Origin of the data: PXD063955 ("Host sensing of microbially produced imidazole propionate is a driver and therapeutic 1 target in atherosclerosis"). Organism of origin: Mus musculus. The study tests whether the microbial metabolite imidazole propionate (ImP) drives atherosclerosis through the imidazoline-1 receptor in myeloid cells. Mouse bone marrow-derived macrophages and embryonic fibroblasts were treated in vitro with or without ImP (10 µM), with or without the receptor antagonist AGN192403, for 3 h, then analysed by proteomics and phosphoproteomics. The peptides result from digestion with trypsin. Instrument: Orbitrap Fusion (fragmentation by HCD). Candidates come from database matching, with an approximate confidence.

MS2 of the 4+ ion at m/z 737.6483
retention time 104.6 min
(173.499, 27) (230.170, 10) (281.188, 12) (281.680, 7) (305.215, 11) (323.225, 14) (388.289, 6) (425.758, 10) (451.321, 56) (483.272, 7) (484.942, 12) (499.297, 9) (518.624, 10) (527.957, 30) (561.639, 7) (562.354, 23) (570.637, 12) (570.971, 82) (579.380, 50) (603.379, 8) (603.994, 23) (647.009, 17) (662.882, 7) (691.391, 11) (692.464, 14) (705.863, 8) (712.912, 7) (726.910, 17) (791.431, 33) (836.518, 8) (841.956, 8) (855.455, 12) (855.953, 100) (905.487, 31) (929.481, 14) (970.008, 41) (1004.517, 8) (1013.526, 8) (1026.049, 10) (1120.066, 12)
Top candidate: [TMTpro]-VQAMQISEK[TMTpro]EDDDNEK[TMTpro]R (0.60)
Precursor neutral mass: 2946.564 Da
Peaks accounted for: 305.215 = intact tag, 425.758 = y4^2, 603.379 = b3, 483.272 = y5^2